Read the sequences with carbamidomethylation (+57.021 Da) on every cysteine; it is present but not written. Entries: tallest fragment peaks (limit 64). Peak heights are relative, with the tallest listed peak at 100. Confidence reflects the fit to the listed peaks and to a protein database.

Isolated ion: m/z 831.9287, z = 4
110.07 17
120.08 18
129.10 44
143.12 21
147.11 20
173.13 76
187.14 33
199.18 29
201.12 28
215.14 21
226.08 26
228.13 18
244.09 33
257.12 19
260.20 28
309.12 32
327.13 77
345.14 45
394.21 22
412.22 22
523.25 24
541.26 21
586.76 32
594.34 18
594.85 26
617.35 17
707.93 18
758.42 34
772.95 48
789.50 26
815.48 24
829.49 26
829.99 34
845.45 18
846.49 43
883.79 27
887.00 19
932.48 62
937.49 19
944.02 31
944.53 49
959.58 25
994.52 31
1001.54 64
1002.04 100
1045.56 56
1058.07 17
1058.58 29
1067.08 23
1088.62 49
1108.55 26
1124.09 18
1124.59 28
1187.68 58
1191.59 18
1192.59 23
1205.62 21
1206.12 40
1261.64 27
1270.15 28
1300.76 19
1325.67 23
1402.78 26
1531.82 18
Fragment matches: 147.11 y1 +K, 260.20 y2 +I, 617.35 y5 +LDE, 846.49 y7 +TK, 959.58 y8 +I, 1088.62 y9 +E, 1187.68 y10 +V, 594.34 y10²⁺, 1402.78 y13 +GSA, 1531.82 y14 +E, 887.00 y16²⁺ +KL, 1067.08 y20²⁺, 1124.59 y21²⁺ +D, 1206.12 y22²⁺ +Y, 1270.15 y23²⁺ +Q, 244.09 b2 +EN, 345.14 b3 +T, 129.10 y1-H2O, 1058.07 y20-H2O²⁺, 1261.64 y23-NH3²⁺, 1325.67 y24-NH3²⁺, 226.08 b2-H2O, 327.13 b3-H2O, 541.26 b5-H2O, 594.85 y10²⁺ 13C, 1058.58 y20-H2O²⁺ 13C
Putative IDs:
- ENTITVQQYDSN[Deamidated]GTKLEGSAVEITKLDEIK	55%
- ENTITVQQYDSNGTKLEGSAVEITKLDEIK as its M+1 isotope	45%

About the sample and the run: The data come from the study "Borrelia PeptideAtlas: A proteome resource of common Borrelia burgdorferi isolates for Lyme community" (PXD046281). Sample: Borreliella burgdorferi. Recorded for this sample: run type: fraction series; strain: B31-5A4; extract: total proteome, high pH reversed-phase fractionation; fraction: fraction 14.